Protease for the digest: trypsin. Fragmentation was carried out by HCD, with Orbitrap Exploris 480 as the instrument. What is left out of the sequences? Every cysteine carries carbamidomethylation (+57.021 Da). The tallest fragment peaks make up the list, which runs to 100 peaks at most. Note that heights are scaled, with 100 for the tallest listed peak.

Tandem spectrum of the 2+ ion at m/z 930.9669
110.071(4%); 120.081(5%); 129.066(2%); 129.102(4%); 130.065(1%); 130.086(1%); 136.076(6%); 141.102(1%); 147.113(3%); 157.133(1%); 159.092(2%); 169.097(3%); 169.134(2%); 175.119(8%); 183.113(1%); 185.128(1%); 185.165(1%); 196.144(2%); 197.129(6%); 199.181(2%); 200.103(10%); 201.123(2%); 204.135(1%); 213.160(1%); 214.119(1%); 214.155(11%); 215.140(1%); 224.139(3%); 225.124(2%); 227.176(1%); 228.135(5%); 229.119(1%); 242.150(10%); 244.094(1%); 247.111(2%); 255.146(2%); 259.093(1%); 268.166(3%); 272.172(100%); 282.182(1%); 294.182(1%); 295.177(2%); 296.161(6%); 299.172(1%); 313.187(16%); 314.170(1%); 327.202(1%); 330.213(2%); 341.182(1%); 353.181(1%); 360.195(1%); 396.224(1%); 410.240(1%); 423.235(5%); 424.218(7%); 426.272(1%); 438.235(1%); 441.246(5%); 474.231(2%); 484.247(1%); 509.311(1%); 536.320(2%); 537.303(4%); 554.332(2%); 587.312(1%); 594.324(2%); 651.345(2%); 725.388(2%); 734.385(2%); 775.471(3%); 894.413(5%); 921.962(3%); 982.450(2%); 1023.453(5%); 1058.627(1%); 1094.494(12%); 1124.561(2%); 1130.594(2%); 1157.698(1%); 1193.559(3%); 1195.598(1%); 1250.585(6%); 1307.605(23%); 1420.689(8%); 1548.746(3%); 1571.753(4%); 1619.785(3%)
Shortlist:
* QLAQLGGVAECFLSDPR: high
Modifications: only the fixed ones
Precursor error: -0.4 ppm
Bond coverage: 14 of 16
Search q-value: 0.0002
Residues whose order the peaks leave open: Q1-L2, S14-D15
Ions assigned: 175.119 is y1, 272.172 is y2, 474.231 is y4, 587.312 is y5, 734.385 is y6, 894.413 is y7, 1023.453 is y8, 1094.494 is y9, 1193.559 is y10, 1250.585 is y11, 1307.605 is y12, 1420.689 is y13, 1548.746 is y14, 1619.785 is y15, 242.150 is b2, 313.187 is b3, 441.246 is b4, 554.332 is b5, 255.146 is y2-NH3, 224.139 is b2-H2O, 225.124 is b2-NH3, 295.177 is b3-H2O, 296.161 is b3-NH3, 423.235 is b4-H2O, 424.218 is b4-NH3, 536.320 is b5-H2O, 537.303 is b5-NH3, 594.324 is b6-NH3, 651.345 is b7-NH3, 1571.753 is b15-H2O, 214.155 is a2, 921.962 is prec-H2O^2, 157.133 is internal LA-CO, 183.113 is internal LS-H2O, 185.128 is internal LA, 200.103 is internal AQ, 201.123 is internal LS, 214.119 is internal GGV, 228.135 is internal LGG, 299.172 is internal QLG, 327.202 is internal LGGV, 426.272 is internal LAQL, 120.081 is immonium F